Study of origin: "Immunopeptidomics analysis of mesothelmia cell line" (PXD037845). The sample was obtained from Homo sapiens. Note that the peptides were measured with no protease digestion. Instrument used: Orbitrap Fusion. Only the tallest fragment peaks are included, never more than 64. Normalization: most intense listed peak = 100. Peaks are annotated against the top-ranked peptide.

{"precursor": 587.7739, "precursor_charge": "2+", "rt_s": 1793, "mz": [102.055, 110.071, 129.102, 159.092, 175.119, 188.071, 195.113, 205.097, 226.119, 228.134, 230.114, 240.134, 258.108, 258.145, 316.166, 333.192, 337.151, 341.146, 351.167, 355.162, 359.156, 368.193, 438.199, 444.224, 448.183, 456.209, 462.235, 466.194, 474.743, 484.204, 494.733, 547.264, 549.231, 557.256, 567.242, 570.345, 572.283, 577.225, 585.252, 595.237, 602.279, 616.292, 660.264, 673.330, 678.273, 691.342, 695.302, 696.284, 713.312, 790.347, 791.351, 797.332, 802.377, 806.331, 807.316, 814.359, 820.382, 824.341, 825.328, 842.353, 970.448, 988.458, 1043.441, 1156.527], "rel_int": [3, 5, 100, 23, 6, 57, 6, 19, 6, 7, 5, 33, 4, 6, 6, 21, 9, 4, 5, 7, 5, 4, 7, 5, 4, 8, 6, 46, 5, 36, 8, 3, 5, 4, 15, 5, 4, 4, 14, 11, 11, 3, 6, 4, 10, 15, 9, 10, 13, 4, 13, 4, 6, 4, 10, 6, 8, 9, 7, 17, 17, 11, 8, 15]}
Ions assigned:
205.097,y1 +W
333.192,y2 +K
462.235,y3 +E
691.342,y5 +TQ
820.382,y6 +E
474.743,y7(2+) +K
355.162,b3 +[Gln->pyro-Glu]-QDK
484.204,b4 +E
585.252,b5 +T
713.312,b6 +Q
842.353,b7 +E
970.448,b8 +K
316.166,y2-17
444.224,y3-18
572.283,y4-18
673.330,y5-18
802.377,y6-18
337.151,b3-18
466.194,b4-18
567.242,b5-18
695.302,b6-18
696.284,b6-17
824.341,b7-18
825.328,b7-17
456.209,a4
557.256,a5
814.359,a7
230.114,internal TQ
240.134,internal KE-18
258.108,internal QE
258.145,internal KE
341.146,internal ETQ-18
359.156,internal ETQ
102.055,imm(E)
159.092,imm(W)
Sequences that fit:
1) [Gln->pyro-Glu]-QDKETQEKW 0.99
PTMs: cyclisation to pyroglutamate on the N-terminus
Monoisotopic mass: 1173.5302 Da
Share of listed intensity explained: 55%
Precursor neutral mass: 1173.533 Da